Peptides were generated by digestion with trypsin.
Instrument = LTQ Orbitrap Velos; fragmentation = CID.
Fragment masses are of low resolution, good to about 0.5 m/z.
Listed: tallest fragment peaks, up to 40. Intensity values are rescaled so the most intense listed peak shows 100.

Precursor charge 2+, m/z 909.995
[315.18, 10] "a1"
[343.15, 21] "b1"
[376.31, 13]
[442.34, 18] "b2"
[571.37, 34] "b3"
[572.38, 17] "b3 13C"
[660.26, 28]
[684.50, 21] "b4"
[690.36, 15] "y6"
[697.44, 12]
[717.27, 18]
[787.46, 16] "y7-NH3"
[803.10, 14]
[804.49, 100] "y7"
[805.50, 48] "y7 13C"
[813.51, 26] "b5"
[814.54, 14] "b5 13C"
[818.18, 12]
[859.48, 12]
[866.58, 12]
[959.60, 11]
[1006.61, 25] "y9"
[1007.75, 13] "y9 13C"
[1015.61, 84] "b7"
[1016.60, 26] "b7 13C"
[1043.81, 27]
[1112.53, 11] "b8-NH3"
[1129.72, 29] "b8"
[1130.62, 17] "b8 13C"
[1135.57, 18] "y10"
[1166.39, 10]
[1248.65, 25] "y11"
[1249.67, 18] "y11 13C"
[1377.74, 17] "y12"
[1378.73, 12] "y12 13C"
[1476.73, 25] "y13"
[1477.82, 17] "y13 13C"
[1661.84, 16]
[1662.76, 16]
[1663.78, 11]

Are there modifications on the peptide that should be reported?
Yes. What should be reported: a TMT 6/10/11-plex tag on the N-terminus.

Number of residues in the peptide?
14 residues long.

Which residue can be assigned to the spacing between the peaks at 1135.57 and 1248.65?
Gap: 113.08 | Match: leucine or isoleucine (L/I) | Residue mass: 113.08

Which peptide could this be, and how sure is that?
[+229.1629]-LVELESDNPFTLGR (0.99)

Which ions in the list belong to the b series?
b1, b2, b3, b4, b5, b7 and b8.

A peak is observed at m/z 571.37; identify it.
m/z 571.37 is assigned as b3, that is, the first 3 residues (LVE), charge 1+.